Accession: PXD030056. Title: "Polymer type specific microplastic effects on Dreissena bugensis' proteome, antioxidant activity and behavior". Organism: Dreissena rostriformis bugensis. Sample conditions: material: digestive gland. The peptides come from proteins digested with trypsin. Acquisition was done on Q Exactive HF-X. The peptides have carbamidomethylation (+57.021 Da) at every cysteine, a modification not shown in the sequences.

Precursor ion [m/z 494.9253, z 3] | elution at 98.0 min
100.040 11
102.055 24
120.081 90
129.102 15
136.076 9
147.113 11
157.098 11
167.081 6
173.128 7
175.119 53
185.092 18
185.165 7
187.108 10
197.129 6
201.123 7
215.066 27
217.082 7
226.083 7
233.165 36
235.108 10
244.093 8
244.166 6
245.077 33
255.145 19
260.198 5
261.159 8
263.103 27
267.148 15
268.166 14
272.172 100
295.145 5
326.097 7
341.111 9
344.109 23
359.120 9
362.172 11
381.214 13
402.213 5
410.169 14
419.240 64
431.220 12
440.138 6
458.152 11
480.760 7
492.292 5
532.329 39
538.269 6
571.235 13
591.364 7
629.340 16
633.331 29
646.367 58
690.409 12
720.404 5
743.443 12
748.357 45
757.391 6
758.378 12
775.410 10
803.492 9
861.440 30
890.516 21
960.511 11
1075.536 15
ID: IFFDVIDTNKDR - 99%
Elemental formula: C67H103N17O21 | Precursor mass error: +1.8 ppm | Matched intensity: 31% | From protein: EF-hand domain-containing protein (DPMN_065614, A0A9D3YXI5) | Protein positions: 101-112 | Precursor neutral mass: 1481.754 Da | Specificity: one end was not made by the enzyme
Peaks accounted for: y1 175.119 | y5 633.331 | y6 748.357 | y7 861.440 | y7++ 431.220 | y8 960.511 | y8++ 480.760 | y9 1075.536 | y9++ 538.269 | b2 261.159 | a2 233.165 | internal FDV 362.172 | internal FFD 410.169 | imm. F 120.081